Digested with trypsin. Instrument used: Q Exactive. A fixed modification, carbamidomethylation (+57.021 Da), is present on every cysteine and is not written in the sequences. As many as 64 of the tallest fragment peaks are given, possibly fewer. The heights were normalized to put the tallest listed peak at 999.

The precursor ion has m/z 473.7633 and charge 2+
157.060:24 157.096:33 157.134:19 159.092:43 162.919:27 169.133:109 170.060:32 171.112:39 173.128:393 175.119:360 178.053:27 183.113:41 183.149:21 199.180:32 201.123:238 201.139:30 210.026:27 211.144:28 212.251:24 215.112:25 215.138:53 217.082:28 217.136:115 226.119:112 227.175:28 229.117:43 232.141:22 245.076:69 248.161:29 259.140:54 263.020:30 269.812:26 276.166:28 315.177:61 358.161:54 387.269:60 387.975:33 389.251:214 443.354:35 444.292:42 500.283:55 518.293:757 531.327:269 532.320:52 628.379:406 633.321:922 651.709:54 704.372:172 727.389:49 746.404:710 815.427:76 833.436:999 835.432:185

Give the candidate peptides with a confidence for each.
LSLDELTR
Confidence: 0.99
Could also be: n/a

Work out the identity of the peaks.
833.44 → y7
633.32 → y5
518.29 → y4
746.40 → y6
173.13 → a2
175.12 → y1
201.12 → b2
389.25 → y3
815.43 → y7-H2O
245.08 → int. DE
500.28 → y4-H2O
358.16 → int. LDE
259.14 → y2-NH3
215.14 → int. LT
229.12 → int. LD
183.11 → b2-H2O
217.08 → int. DE-CO
276.17 → y2

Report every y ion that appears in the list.
y1, y2, y3, y4, y5, y6 and y7.